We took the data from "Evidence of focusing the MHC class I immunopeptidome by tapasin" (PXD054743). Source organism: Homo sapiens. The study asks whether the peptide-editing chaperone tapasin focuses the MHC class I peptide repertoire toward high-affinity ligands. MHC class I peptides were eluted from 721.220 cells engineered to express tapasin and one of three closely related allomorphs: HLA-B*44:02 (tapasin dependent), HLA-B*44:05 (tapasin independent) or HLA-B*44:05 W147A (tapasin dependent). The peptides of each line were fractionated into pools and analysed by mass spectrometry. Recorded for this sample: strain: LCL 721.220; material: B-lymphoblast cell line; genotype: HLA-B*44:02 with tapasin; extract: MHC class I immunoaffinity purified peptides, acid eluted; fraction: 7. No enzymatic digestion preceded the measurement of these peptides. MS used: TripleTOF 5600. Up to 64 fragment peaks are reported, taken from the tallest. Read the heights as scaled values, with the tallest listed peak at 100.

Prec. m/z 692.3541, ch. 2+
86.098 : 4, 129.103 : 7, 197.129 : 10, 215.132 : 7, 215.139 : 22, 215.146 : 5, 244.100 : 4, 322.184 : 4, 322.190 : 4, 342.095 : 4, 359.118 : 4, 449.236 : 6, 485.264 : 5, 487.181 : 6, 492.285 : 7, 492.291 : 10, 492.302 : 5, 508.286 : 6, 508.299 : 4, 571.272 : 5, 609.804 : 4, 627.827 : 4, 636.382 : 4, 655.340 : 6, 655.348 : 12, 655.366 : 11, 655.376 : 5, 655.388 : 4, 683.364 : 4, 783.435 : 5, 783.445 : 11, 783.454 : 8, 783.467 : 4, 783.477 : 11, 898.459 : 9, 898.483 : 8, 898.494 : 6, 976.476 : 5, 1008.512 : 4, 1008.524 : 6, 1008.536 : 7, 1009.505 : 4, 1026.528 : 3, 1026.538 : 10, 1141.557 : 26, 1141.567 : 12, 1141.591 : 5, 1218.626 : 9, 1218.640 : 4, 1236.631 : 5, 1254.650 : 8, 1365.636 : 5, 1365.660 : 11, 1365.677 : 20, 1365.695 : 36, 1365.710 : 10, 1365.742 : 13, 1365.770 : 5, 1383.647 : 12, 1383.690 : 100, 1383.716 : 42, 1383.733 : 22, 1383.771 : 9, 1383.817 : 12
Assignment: EIDQDKYAVRF, confident, 99%
Formula: C62H94N16O20; Bond coverage: 9 of 10; Protein match: Filamin-A (FLNA, P21333); Protein positions: 2382-2392; Taxon: Homo sapiens; Order not shown by the fragments: A8-V9
Fragment ions:
parent 1383.690
a2 215.139
y9 1141.567
y5 655.348
y4 492.291
y8 1026.538
b10 1218.626
y10 1254.650
y7 898.483
y6 783.454
y8-H2O 1008.524
y10-H2O 1236.631
y8-NH3 1009.505
L/I immonium 86.098
b10++ 609.804
y10++ 627.827
y2 322.190